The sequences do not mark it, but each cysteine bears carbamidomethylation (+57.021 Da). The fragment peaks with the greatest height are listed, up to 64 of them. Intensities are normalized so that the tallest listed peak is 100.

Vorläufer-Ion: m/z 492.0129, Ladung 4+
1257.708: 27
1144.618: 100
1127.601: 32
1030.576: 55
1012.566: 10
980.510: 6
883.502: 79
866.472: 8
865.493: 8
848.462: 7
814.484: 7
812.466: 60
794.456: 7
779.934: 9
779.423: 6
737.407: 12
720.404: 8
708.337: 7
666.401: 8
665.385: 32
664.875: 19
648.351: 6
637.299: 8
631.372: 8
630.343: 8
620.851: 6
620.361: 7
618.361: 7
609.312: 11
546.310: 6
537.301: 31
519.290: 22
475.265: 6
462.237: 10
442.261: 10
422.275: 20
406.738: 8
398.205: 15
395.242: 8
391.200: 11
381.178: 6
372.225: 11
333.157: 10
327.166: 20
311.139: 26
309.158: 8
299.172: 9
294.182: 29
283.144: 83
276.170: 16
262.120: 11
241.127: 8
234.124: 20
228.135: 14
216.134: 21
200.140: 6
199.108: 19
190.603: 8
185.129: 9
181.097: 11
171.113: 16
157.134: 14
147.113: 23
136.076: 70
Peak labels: 147.113 is y1, 294.182 is y2, 422.275 is y3, 537.301 is y4, 812.466 is y6, 406.738 is y6^2+, 883.502 is y7, 442.261 is y7^2+, 1030.576 is y8, 1144.618 is y9, 1257.708 is y10, 664.875 is y11^2+, 779.423 is y13^2+, 311.139 is b2, 637.299 is b5, 708.337 is b6, 276.170 is y2-H2O, 519.290 is y4-H2O, 794.456 is y6-H2O, 865.493 is y7-H2O, 866.472 is y7-NH3, 1012.566 is y8-H2O, 1127.601 is y9-NH3, 620.851 is y10-NH3^2+, 283.144 is a2, 157.134 is int AL-CO, 171.113 is int PT-CO, 181.097 is int PT-H2O, 185.129 is int AL, 199.108 is int PT, 200.140 is int LN-CO, 228.135 is int LN, 234.124 is int NF-CO, 262.120 is int NF, 299.172 is int ALN, 309.158 is int PTQ-H2O, 327.166 is int PTQ, 333.157 is int NFA, 372.225 is int KDK, 391.200 is int FKD, 398.205 is int PTQA, 462.237 is int AFKD, 136.076 is imm Y
Sequences that fit:
#1 YFPTQALNFAFKDKFK - almost certain
PTMs: none; Monoisotopic mass: 1964.0196 Da; Mass error: +1.5 ppm; Matched intensity: 83%; From protein: ADP/ATP translocase (PET9, Q5A516); Location: 80-95; Species: Candida albicans; Order taken from the database: Y1-F2, T4-Q5, F11-K12

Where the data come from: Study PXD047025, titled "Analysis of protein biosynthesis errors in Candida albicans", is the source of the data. The sample was prepared from Candida albicans. Sample details: strain: T0; genotype: wild type; material: cells; medium: YPD; time: exponential phase (OD 1.0-1.5). The enzyme used for digestion was trypsin. Instrument | Q Exactive.